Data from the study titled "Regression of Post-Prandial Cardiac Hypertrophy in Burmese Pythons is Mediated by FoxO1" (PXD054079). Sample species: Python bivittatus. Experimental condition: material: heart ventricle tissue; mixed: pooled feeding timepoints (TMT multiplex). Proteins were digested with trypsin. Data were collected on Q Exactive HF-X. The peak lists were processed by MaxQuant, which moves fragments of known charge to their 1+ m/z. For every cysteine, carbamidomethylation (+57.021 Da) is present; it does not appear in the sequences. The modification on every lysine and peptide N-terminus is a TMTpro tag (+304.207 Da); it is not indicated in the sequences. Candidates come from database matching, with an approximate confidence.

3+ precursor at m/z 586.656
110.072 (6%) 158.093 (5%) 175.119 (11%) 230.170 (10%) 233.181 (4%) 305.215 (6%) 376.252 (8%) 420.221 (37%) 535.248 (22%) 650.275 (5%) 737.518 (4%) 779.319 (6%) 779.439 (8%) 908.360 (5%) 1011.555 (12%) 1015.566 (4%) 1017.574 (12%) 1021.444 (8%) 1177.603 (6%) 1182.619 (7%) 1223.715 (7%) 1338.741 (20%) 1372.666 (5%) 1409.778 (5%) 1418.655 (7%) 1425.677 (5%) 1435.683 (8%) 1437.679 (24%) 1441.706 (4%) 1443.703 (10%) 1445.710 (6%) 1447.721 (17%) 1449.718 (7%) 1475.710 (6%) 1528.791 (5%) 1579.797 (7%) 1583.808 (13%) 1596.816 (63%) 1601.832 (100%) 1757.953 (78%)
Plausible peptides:
- KIEEDDASSR (prob. 99%)
Mods: only the fixed ones
Chemical formula: C61[13C]14H126N16[15N]4O27
Matched intensity: 38%
Measured neutral mass: 1756.946 Da
Identified fragments:
175.119: y1 +R
420.221: y4 +ASS
535.248: y5 +D
650.275: y6 +D
779.319: y7 +E
908.360: y8 +E
1021.444: y9 +I
737.518: b1 +K
1223.715: b5
1338.741: b6 +D
1409.778: b7 +A
158.093: y1-NH3
1757.953: parent
305.215: intact tag